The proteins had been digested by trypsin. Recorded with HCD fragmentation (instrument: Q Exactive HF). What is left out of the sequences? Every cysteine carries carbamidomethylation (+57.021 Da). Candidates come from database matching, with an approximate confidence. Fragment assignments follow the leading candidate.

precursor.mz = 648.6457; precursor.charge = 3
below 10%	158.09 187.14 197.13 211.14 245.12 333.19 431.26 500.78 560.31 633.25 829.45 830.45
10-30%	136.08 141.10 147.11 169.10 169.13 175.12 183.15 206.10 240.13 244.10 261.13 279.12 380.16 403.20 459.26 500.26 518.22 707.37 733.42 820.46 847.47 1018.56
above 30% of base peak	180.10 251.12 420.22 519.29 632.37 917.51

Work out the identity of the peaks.
- Imm-Y, 136.08
- int PA-28, 141.10
- y1-17, 158.09
- int PA, 169.10
- y1, 175.12
- b2-64, 197.13
- int PAA, 240.13
- y2-17, 245.12
- b2, 261.13
- y3, 333.19
- y4-17, 403.20
- y4, 420.22
- b5, 500.26
- int PAAYD, 518.22
- y5, 519.29
- y6, 632.37
- int PAAYDD, 633.25
- y7, 733.42
- y8-18, 829.45
- y8, 847.47

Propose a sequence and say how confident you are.
LM[+15.9949]PAAYDDGFNTLVSASR
Confidence: 99%
Probably co-isolated: MFTPLFEQGVK/2 at m/z 648.84, with y1 147.11, b2 279.12, b3 380.16, y4 431.26, y5 560.31, y6 707.37, y7 820.46, y8 917.51, y9 1018.56